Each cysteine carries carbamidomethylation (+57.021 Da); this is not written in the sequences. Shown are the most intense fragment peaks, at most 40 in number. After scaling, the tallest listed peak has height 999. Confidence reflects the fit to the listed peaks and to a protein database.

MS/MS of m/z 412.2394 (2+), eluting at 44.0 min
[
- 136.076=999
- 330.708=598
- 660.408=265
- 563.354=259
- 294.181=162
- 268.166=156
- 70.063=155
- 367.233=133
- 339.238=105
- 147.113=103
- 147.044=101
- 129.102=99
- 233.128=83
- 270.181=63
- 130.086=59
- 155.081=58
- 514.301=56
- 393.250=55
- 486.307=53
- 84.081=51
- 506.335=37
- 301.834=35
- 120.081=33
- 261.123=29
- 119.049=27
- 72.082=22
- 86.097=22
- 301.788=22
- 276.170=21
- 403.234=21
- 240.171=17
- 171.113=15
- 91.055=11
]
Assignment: YPGLVFK, probability 99%
Calculated mass: 822.4640 Da | Mass error: +0.3 ppm | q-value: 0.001 | Protein: Porphobilinogen deaminase (SMACR_07975, A0A8S8ZMP3) | Protein's organism: Sordaria macrospora | Precursor neutral mass: 822.464 Da | Stretches of unproven order: none
Ion assignments:
  72.082 Imm-V
  84.081 Imm-K-NH3
  86.097 Imm-L/I
  120.081 Imm-F
  129.102 y(1)-H2O
  130.086 y(1)-NH3
  136.076 Imm-Y
  147.113 y(1)
  155.081 internal-PG
  171.113 internal-GL
  233.128 a(2)
  261.123 b(2)
  268.166 internal-PGL
  270.181 internal-GLV
  276.170 y(2)-H2O
  294.181 y(2)
  330.708 y(6)²⁺
  367.233 internal-PGLV
  393.250 y(3)
  403.234 parent-H2O²⁺
  506.335 y(4)
  514.301 internal-PGLVF
  563.354 y(5)
  660.408 y(6)

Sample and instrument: Material from Sordaria macrospora was analysed. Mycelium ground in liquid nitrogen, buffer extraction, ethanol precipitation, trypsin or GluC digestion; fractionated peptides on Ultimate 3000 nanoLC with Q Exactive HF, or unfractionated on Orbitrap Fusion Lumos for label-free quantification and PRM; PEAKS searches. Experimental condition: strain: R19027 (wild type); genotype: wild type; genome: PRJNA391581; material: mycelium; time: 7 days; medium: BMM liquid medium; method: trypsin digestion, pH 8. The protease used was trypsin.